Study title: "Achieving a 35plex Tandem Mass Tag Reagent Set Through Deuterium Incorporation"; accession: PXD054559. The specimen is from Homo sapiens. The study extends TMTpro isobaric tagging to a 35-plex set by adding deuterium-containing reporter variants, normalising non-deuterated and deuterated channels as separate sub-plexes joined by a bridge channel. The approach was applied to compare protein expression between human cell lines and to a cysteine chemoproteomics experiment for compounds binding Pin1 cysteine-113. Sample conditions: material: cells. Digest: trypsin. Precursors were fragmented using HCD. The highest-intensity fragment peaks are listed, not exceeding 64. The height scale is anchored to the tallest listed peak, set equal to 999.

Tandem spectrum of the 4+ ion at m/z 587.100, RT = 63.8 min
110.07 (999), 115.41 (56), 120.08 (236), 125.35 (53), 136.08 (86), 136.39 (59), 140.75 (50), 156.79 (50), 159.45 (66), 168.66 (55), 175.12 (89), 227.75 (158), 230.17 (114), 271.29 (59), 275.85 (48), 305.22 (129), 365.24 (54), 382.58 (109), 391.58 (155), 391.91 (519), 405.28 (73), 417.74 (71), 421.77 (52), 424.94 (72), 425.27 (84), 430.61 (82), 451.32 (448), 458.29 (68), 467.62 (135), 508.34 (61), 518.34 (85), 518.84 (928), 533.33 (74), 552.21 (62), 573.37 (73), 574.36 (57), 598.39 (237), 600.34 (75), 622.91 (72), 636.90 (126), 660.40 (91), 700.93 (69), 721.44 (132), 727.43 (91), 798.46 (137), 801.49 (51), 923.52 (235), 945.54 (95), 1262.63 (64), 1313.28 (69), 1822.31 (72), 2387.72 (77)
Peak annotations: {"y1 +K[TMTpro]": 451.32, "y2 +F": 598.39, "y3 +E": 727.43, "y4 +A": 798.46, "y5 +F": 945.54, "b4++": 518.84, "b5+++ +H": 391.91, "b6++ +V": 636.90, "b6+++": 424.94, "b7++ +Q": 700.93, "b7+++": 467.62, "imm(H)": 110.07, "imm(F)": 120.08, "cleaved tag": 305.22, "b6+++ isotope": 425.27}
First choice: [TMTpro]-AK[TMTpro]LDHVQFAEFK[TMTpro], probability 99%
Modified residues: a TMTpro tag on the N-terminus, a TMTpro tag on K2 and a TMTpro tag on K12 | Monoisotopic mass: 2344.3725 Da | Bond coverage: 8 of 11 | Precursor neutral mass: 2344.371 Da | Residues the ladder does not order: A1-D4